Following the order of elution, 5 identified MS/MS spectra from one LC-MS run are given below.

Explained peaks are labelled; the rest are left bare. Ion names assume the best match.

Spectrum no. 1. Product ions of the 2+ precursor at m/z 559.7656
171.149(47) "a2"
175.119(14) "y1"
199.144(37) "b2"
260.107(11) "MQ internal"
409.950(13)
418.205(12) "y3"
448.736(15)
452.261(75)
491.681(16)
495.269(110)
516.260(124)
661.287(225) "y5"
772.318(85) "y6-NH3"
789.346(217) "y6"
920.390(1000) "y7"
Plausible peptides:
1. VVMQNENER - 0.99

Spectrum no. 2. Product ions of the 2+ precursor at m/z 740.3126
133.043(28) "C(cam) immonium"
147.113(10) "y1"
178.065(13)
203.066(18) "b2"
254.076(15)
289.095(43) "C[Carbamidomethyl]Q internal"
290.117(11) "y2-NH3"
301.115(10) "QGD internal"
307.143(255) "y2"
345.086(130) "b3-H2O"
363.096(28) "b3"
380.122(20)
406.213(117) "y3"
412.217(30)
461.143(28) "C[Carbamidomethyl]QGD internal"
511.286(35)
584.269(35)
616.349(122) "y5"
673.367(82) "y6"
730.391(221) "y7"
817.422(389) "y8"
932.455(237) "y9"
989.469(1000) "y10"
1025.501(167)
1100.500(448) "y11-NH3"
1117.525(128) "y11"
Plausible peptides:
1. DSC[Carbamidomethyl]QGDSGGPLVC[Carbamidomethyl]K - 0.99

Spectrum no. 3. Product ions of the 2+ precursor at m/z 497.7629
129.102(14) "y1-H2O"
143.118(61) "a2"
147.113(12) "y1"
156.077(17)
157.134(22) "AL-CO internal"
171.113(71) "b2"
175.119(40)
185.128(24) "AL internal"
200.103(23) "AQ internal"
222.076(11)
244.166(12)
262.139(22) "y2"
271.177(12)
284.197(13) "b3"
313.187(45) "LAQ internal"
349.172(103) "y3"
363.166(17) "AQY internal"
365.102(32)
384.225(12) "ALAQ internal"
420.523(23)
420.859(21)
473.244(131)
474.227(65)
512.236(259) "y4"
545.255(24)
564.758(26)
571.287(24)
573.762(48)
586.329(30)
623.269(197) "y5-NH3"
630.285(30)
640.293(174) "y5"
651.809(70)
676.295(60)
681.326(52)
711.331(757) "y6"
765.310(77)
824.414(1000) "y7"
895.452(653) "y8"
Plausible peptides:
1. VALAQYSDK - 0.99

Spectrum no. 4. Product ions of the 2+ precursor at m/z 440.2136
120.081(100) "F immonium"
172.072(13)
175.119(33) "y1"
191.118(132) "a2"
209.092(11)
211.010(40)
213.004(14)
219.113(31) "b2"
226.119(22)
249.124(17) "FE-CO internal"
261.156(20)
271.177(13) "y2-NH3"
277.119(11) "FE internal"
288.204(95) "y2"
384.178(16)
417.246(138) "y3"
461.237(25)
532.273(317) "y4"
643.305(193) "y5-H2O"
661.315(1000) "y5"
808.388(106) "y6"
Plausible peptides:
1. AFEDELR - 0.99

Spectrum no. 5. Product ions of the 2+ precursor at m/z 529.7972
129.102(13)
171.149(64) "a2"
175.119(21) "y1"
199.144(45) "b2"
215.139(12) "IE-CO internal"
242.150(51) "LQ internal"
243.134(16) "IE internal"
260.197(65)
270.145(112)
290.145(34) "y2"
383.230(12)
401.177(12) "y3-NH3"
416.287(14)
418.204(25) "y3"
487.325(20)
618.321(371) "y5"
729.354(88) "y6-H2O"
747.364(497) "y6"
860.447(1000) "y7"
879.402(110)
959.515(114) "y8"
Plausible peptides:
1. VVIESLQDR - 0.99

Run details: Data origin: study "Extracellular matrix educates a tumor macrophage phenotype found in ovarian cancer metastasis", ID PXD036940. The sample was obtained from Homo sapiens. Sample conditions: clinical group: ovarian cancer metastasis; extract: ECM enrichment, urea solubilization, trypsin digest. The enzyme used for digestion was trypsin. Recorded on Q Exactive.